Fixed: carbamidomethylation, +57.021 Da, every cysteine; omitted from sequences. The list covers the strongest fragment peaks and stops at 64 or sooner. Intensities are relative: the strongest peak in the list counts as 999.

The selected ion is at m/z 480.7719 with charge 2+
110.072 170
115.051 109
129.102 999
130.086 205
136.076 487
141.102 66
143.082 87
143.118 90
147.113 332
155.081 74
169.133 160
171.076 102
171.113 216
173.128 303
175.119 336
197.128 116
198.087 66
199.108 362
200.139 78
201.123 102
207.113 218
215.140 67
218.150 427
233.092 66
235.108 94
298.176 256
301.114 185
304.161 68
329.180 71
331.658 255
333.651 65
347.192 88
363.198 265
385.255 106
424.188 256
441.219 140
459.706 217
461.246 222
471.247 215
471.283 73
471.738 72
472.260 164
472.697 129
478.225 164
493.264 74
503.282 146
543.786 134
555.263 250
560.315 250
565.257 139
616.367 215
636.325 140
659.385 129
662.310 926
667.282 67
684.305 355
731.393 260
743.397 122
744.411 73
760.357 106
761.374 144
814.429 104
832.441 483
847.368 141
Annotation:
129.102 → y1-H2O
130.086 → y1-NH3
147.113 → y1
200.139 → y2-H2O
201.123 → y2-NH3
218.150 → y2
329.180 → y3-H2O
347.192 → y3
363.198 → b7-H2O++
472.260 → prec-NH3++
503.282 → y5
616.367 → y6
731.393 → y7
743.397 → b7
814.429 → b8
832.441 → y8
Proposed peptide: KTDLGVEAK
Match probability: 99%
Competing matches: -
Elemental formula: C41H73N11O15
Theoretical neutral mass: 959.5288 Da
Mass error: +0.5 ppm
Share of listed intensity explained: 32%
Cleavages seen: 7 of 8
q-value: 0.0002
Source protein: Adenylate kinase (ADK1, A0A0F7SFP0)
Protein positions: 88-96
Taxon: Phaffia rhodozyma
Observed mass: 959.529 Da

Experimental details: Derived from Phaffia rhodozyma. Conditions of this sample: strain: CBS 6938; material: cells; time: 12 h culture; extract: K-ε-GG ubiquitin remnant peptide enrichment. Digest: trypsin. These are HCD spectra acquired on Q Exactive HF-X.